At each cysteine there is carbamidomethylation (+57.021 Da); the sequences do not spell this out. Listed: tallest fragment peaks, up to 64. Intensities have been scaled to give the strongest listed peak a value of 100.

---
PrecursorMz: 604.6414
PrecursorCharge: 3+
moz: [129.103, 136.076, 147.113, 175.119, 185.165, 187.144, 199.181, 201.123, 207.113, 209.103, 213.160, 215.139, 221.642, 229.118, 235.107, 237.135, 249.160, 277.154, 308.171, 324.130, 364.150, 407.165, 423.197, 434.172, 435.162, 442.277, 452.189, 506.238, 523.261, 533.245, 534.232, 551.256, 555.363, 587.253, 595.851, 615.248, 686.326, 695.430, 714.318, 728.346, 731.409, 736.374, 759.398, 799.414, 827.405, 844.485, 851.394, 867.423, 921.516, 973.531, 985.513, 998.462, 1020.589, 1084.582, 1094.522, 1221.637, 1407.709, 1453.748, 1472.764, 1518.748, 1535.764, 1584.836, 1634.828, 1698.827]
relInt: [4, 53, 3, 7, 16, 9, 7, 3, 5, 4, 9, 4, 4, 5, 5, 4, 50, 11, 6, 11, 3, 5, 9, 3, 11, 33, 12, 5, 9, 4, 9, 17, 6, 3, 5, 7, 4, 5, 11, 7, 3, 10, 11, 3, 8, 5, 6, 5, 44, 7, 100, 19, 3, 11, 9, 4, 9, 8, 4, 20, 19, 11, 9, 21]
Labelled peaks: 175.119 [y1]; 442.277 [y4]; 221.642 [y4 2+]; 555.363 [y5]; 985.513 [y9]; 1084.582 [y10]; 1221.637 [y11]; 1407.709 [y13]; 1535.764 [y14]; 1698.827 [y15]; 277.154 [b2]; 827.405 [b7]; 921.516 [y9-CH4SO]; 1020.589 [y10-CH4SO]; 1518.748 [y14-NH3]; 1634.828 [y15-CH4SO]; 249.160 [a2]; 799.414 [a7]; 209.103 [internal AH]; 237.135 [internal HV]; 308.171 [internal AHV]; 324.130 [internal DAH]; 423.197 [internal DAHV]; 452.189 [internal QDAH]; 136.076 [Y immonium]
Likeliest peptide: LYQDAHVPEGM(+15.99)LPGIR, probability 99%
Modifications: oxidation on M11
Chemical formula: C80H126N22O24S
Theoretical neutral mass: 1810.9036 Da
Error: -0.7 ppm
Explained intensity: 62%
Backbone bonds with an ion: 9 of 15
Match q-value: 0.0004
Precursor neutral mass: 1810.902 Da

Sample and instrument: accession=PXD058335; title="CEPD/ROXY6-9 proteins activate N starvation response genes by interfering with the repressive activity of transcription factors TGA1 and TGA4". The sample was prepared from Arabidopsis thaliana. Sample details: strain: Col-0; material: root; treatment: biotin 150 µM, 1 h; extract: streptavidin pull-down of biotinylated proteins. The protease here was trypsin. The spectra were recorded on Q Exactive HF. The software merged each recognised isotope cluster into one peak at charge 1.